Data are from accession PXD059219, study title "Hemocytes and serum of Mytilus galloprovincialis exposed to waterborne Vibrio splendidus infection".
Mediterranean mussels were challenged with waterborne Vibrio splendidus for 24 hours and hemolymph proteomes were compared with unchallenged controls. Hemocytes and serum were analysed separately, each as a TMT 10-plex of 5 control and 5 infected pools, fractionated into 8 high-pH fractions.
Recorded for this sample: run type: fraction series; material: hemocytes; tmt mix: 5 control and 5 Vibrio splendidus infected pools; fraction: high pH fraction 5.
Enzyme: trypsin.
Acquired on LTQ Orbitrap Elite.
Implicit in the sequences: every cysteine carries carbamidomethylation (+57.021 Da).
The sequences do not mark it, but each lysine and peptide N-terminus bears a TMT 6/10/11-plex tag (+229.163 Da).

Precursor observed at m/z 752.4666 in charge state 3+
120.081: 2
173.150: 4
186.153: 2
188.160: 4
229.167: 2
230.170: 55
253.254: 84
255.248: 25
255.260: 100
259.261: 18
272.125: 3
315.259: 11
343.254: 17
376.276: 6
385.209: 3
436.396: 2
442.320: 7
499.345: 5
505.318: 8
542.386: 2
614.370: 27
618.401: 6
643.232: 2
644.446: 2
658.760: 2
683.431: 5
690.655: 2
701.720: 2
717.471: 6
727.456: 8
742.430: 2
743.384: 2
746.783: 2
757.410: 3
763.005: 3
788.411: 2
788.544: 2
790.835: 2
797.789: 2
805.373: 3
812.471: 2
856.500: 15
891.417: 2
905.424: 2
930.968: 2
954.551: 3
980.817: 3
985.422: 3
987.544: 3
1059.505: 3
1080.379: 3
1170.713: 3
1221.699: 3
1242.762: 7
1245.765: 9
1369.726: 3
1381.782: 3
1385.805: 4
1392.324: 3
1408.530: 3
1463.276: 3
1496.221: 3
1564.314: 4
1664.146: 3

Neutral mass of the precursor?
Take the m/z, subtract 1.00728, multiply what remains by 3, and you get 2254.378 Da.

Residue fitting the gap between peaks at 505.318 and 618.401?
The observed gap, 113.083, agrees with the residue mass of leucine or isoleucine (L/I), 113.084.

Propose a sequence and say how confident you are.
1. LVGDLEPLKDVIEK, high, 99%

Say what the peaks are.
230.170 is cleaved tag | 272.125 is VGD internal | 315.259 is a1 | 343.254 is b1 | 376.276 is y1 | 385.209 is VGDL internal | 442.320 is b2 | 499.345 is b3 | 505.318 is y2 | 614.370 is b4 | 618.401 is y3 | 683.431 is PLKD internal | 717.471 is y4 | 727.456 is b5 | 746.783 is precursor-NH3+++ | 856.500 is b6

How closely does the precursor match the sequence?
Expected m/z 752.4658; deviation +1.0 ppm.

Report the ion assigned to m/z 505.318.
The peak at m/z 505.318 belongs to y2, i.e. the last 2 residues (EK), charge 1+.

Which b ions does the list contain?
b1, b2, b3, b4, b5 and b6.